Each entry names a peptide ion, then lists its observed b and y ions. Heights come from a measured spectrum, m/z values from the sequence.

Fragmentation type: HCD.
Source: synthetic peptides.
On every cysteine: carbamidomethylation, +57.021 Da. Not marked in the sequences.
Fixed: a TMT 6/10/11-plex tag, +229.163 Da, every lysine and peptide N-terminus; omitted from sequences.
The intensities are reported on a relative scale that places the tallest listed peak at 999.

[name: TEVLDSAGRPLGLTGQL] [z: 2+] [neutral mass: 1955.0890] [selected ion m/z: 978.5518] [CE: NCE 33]
260.1605:50 <y2>
317.1819:30 <y3>
331.2179:240 <b1>
418.2296:40 <y4>
460.2605:579 <b2>
559.3289:440 <b3>
579.8195:190 <b9++>
588.3351:30 <y6>
672.4130:280 <b4>
684.8879:80 <b11++>
713.3986:80 <b12++>
769.9406:130 <b13++>
787.4399:999 <b5>
798.4720:330 <y8>
820.4645:210 <b14++>
848.9752:100 <b15++>
874.4719:120 <b6>
913.0045:589 <b16++>
945.5090:130 <b7>
954.5731:40 <y9>
1002.5305:50 <b8>
1011.5945:130 <y10>
1082.6317:100 <y11>
1158.6316:160 <b9>
1169.6637:989 <y12>
1284.6907:300 <y13>
1368.7684:30 <b11>
1397.7747:310 <y14>
1496.8431:190 <y15>
1538.8740:20 <b13>
1625.8857:130 <y16>

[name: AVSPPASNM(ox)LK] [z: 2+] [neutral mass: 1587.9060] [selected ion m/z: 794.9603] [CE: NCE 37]
301.2073:999 <b1>
376.2757:440 <y1>
400.2757:889 <b2>
487.3078:979 <b3>
489.3598:220 <y2>
503.2837:30 <y7++>
551.8101:110 <y8++>
584.3605:30 <b4>
636.3952:20 <y3>
750.4381:20 <y4>
752.4504:90 <b6>
837.4702:30 <y5>
839.4824:80 <b7>
908.5073:40 <y6>
953.5254:100 <b8>
1005.5601:50 <y7>
1102.6128:100 <y8>
1189.6448:40 <y9>
1213.6448:10 <b10>

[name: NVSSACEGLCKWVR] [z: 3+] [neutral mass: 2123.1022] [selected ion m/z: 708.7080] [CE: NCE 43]
175.1190:889 <y1>
274.1874:130 <y2>
344.2131:999 <b1>
409.2659:40 <y4++>
443.2816:440 <b2>
460.2667:140 <y3>
489.2812:30 <y5++>
530.3136:330 <b3>
545.8233:20 <y6++>
574.3340:140 <y7++>
617.3456:350 <b4>
638.8553:10 <y8++>
688.3827:350 <b5>
718.8706:40 <y9++>
754.3892:30 <y10++>
797.9052:30 <y11++>
817.5246:20 <y4>
832.9286:50 <b11++>
841.4212:80 <y12++>
848.4134:110 <b6>
890.9554:40 <y13++>
975.5025:60 <b13++>
1034.4774:120 <b8>
1090.6393:20 <y6>
1147.6608:90 <y7>
1276.7034:30 <y8>
1307.5922:20 <b10>
1436.7340:50 <y9>
1507.7711:30 <y10>

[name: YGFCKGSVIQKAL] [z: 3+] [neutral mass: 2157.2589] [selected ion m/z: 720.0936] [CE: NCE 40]
393.2336:629 <b1>
450.2550:360 <b2>
557.8096:260 <b5++>
560.3969:579 <y3>
586.3204:270 <b6++>
597.3234:320 <b3>
629.8364:999 <b7++>
679.3705:649 <b8++>
688.4555:619 <y4>
701.4633:180 <y9++>
735.9126:500 <b9++>
757.3541:160 <b4>
781.4786:130 <y10++>
799.9419:410 <b10++>
801.5396:480 <y5>
883.5236:270 <y12++>
987.6400:100 <y7>
1044.6615:270 <y8>
1258.6654:70 <b7>
1470.8179:80 <b9>

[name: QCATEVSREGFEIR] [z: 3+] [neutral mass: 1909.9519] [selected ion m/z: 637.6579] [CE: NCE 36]
120.0811:70 <immonium F>
175.1190:539 <y1>
288.2030:999 <y2>
358.2288:130 <b1>
417.2456:20 <y3>
453.7432:20 <y7++>
497.2592:30 <y8++>
518.2595:120 <b2>
546.7935:200 <y9++>
564.3140:30 <y4>
581.2979:70 <b8++>
589.2966:130 <b3>
611.3148:50 <y10++>
621.3355:170 <y5>
645.8191:30 <b9++>
661.8386:20 <y11++>
674.3298:70 <b10++>
690.3442:130 <b4>
697.3572:30 <y12++>
747.8641:180 <b11++>
750.3781:150 <y6>
777.3725:140 <y13++>
812.3854:899 <b12++>
819.3868:380 <b5>
868.9274:160 <b13++>
918.4553:90 <b6>
1005.4872:30 <b7>
1092.5796:10 <y9>
1161.5884:10 <b8>

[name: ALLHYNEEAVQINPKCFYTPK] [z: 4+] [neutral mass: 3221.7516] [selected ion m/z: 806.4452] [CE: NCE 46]
301.2073:200 <b1>
332.7208:250 <b4++>
376.2757:110 <y1>
414.2914:549 <b2>
471.2740:140 <b6++>
473.3285:330 <y2>
527.3754:999 <b3>
535.7952:140 <b7++>
574.3762:60 <y3>
600.3165:80 <b8++>
635.8351:50 <b9++>
664.4344:290 <b4>
701.4019:20 <y7++>
737.4395:30 <y4>
749.9282:80 <y8++>
806.9497:20 <y9++>
827.4977:50 <b5>
884.5079:20 <y5>
941.5406:30 <b6>
1044.5386:30 <y6>
1070.5833:20 <b7>
1199.6259:20 <b8>
1498.8492:10 <y8>

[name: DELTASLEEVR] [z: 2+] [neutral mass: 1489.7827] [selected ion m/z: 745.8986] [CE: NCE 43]
175.1190:859 <y1>
274.1874:999 <y2>
345.1971:539 <b1>
403.2299:230 <y3>
474.2397:569 <b2>
532.2725:50 <y4>
587.3238:300 <b3>
645.3566:50 <y5>
688.3715:270 <b4>
732.3887:60 <y6>
759.4086:260 <b5>
803.4258:80 <y7>
846.4406:330 <b6>
904.4734:100 <y8>
959.5247:60 <b7>
1017.5575:100 <y9>
1088.5673:90 <b8>
1146.6001:150 <y10>
1217.6099:50 <b9>
1316.6783:40 <b10>

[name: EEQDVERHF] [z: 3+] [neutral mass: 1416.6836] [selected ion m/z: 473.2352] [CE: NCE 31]
166.0863:200 <y1>
230.1268:60 <y3++>
303.1452:130 <y2>
344.1823:220 <y5++>
359.2128:240 <b1>
401.6957:30 <y6++>
459.2463:130 <y3>
488.2554:539 <b2>
558.2802:430 <b7++>
588.2889:699 <y4>
616.3140:200 <b3>
626.8096:250 <b8++>
687.3573:310 <y5>
731.3409:999 <b4>
802.3842:320 <y6>
830.4093:50 <b5>
959.4519:60 <b6>